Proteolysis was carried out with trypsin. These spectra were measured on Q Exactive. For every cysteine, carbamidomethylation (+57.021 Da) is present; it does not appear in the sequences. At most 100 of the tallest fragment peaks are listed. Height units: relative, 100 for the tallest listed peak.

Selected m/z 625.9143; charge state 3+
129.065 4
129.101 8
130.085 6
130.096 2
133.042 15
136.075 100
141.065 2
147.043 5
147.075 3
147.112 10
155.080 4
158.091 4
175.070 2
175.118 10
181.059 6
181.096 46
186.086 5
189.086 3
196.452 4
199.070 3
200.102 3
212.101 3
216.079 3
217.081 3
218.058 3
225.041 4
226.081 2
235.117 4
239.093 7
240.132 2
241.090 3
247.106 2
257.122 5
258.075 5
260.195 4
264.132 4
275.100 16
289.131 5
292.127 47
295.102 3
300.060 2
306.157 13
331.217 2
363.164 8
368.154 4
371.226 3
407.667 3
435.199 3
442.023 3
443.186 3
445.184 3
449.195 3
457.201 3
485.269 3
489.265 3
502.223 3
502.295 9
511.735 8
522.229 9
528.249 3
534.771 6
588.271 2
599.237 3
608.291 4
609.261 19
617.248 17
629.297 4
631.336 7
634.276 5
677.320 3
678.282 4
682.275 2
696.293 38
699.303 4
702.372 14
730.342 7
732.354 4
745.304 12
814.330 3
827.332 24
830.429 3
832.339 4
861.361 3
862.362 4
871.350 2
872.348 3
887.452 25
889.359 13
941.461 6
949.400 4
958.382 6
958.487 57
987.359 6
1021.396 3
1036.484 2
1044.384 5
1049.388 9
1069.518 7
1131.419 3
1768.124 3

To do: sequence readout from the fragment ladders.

The 3+ precursor ion, m/z 625.9143, has neutral mass 1874.721 Da.

The y series is read from the C-terminus and starts from water plus a proton (19.018):
y1 175.118: +156.100 = R
y2 306.157: +131.039 = M
y3 435.199: +129.042 = E
y4 522.229: +87.030 = S
y5 609.261: +87.032 = S
y6 696.293: +87.032 = S
y7 827.332: +131.039 = M
y8 987.359: +160.027 = C(+57.02)
y9 1044.384: +57.025 = G
y10 1131.419: +87.035 = S
MH+ exceeds the last y ion by 744.31, corresponding to an open gap

The b series goes from the N-terminus, and its starting value is a proton (1.007):
b ion 502.223: +501.216 = an open gap
b ion 617.248: +115.025 = D
b ion 745.304: +128.056 = Q
b ion 832.339: +87.035 = S
b ion 889.359: +57.020 = G
b ion 1049.388: +160.029 = C(+57.02)

That gives [501.216 Da]DQSGCMSSSEMR; these steps do not settle the rest.

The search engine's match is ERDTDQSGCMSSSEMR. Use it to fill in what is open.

ERDT weighs 501.218, for the gap of 501.216.
Calculated mass 1874.719 Da; observed 1874.721 Da.

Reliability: very strong, 99%
Assignments: imm. C(cam) = 133.042, y1-NH3 = 158.091, y1 = 175.118, y2-NH3 = 289.131, y2 = 306.157, b7-H2O++ = 407.667, y3 = 435.199, b8++ = 445.184, b4 = 502.223, y4 = 522.229, b5-H2O = 599.237, y5 = 609.261, b5 = 617.248, y6-H2O = 678.282, y6 = 696.293, b6 = 745.304, b7-H2O = 814.330, y7 = 827.332, b7 = 832.339, a8 = 861.361, b8-H2O = 871.350, b8-H2O iso1 = 872.348, b8 = 889.359, y8 = 987.359, a9 = 1021.396, y9 = 1044.384, b9 = 1049.388, y10 = 1131.419
Further peaks fit a co-eluting peptide: YQAGQAENQIK (2+), giving y1 = 147.112, y2 = 260.195, b2 = 292.127, b3 = 363.164, y4 = 502.295, y5 = 631.336, y6 = 702.372, y7 = 830.429, b8 = 862.362, y8 = 887.452, y9 = 958.487